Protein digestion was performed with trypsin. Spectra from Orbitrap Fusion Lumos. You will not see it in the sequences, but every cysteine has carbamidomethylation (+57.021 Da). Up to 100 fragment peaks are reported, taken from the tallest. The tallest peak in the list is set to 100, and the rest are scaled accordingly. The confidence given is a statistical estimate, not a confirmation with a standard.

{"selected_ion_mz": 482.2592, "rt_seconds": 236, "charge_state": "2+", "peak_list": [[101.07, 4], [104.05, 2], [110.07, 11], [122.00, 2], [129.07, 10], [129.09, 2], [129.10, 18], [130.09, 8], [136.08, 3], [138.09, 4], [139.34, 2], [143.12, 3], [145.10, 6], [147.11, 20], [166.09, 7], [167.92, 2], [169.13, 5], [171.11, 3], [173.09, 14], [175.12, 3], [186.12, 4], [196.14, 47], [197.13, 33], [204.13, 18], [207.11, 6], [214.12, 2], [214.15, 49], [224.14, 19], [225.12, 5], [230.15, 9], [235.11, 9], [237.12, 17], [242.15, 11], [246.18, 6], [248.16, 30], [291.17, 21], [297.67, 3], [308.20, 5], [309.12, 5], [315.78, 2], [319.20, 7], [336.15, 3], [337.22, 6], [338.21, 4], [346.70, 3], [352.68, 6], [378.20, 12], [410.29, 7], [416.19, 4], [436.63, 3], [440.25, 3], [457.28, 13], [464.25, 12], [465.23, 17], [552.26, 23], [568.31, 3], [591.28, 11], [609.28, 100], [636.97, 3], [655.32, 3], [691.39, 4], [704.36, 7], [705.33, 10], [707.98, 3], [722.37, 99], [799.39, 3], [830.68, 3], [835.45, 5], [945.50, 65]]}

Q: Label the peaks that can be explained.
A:
  147.11 y1
  204.13 y2
  291.17 y3
  378.20 y4
  465.23 y5
  552.26 y6
  609.28 y7
  722.37 y8
  835.45 y9
  242.15 b2
  129.10 y1-H2O
  130.09 y1-NH3
  186.12 y2-H2O
  591.28 y7-H2O
  704.36 y8-H2O
  705.33 y8-NH3
  352.68 y8-H2O++
  224.14 b2-H2O
  225.12 b2-NH3
  337.22 b3-H2O
  338.21 b3-NH3
  568.31 b6-H2O
  799.39 b9-H2O
  101.07 a1
  214.15 a2
  143.12 internal-LG-CO
  171.11 internal-LG

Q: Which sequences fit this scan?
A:
1. QILGSSSSGK (very strong, 99%)